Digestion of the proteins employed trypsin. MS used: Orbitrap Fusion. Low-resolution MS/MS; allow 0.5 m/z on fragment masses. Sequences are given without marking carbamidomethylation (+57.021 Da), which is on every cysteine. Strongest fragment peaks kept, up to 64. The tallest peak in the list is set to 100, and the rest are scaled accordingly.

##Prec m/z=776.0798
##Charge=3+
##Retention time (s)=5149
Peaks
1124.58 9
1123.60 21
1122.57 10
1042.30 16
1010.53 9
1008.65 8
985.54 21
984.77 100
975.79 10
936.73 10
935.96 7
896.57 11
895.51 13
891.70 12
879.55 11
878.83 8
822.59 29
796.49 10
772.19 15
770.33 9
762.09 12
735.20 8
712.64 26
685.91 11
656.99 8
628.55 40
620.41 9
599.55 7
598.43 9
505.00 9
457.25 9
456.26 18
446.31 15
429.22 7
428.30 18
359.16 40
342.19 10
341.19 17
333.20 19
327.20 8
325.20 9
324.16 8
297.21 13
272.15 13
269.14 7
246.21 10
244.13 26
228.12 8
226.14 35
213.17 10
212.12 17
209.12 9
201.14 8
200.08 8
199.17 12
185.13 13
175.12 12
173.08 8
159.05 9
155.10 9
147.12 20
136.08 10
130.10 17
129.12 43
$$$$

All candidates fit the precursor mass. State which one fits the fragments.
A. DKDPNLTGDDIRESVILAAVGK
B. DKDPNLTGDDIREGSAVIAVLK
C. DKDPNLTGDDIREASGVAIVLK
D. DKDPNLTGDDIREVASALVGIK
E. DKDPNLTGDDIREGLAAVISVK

DKDPNLTGDDIREGLAAVISVK (E). Count the b and y ions that match: 17 for A, 17 for B, 17 for C, 18 for D and 20 for E.

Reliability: near certain
Matched peaks:
y(1)-H2O 129.12
y(1) 147.12
b(2)-H2O 226.14
y(2)-H2O 228.12
b(2) 244.13
y(2) 246.21
y(3) 333.20
b(3)-H2O 341.19
b(3) 359.16
y(4) 446.31
b(4) 456.26
y(6)-H2O 598.43
y(12)++ 628.55
y(19)+++ 656.99
y(13)++ 685.91
p-H2O+++ 770.33
y(15)++ 772.19
y(16)++ 822.59
b(17)++ 891.70
y(18)++ 935.96
y(19)++ 984.77
y(20)++ 1042.30